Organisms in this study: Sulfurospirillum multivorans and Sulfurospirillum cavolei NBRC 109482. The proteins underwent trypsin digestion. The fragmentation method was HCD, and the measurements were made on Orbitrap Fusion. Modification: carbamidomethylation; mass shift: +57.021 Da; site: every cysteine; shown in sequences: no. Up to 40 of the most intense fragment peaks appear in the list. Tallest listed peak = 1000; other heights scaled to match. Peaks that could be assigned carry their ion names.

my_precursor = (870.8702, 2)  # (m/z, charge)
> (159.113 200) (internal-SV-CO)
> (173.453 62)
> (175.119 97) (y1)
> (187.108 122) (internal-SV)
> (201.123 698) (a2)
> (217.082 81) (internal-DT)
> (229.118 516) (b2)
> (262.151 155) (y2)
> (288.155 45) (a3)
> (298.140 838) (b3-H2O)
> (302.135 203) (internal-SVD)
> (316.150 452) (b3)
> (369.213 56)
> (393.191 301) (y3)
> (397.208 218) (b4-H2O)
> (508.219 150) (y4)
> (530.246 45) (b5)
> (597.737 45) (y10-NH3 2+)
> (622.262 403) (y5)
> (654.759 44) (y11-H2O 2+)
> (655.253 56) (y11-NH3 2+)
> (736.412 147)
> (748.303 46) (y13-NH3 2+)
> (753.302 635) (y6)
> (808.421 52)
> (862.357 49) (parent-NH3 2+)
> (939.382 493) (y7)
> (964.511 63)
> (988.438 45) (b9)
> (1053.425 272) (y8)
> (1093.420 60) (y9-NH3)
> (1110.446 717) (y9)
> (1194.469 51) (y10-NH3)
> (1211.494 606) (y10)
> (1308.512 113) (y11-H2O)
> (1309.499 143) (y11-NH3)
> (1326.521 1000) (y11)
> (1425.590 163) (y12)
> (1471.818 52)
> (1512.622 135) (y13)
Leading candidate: DLSVDTGNWMNDMSR [99%]
Modifications: none; Chemical formula: C70H109N21O27S2; Theoretical neutral mass: 1739.7243 Da; Error: +0.9 ppm; Bond coverage: 13 of 14; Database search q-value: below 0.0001; Taxon: Sulfurospirillum multivorans; Measured neutral mass: 1739.726 Da; Order taken from the database: D1-L2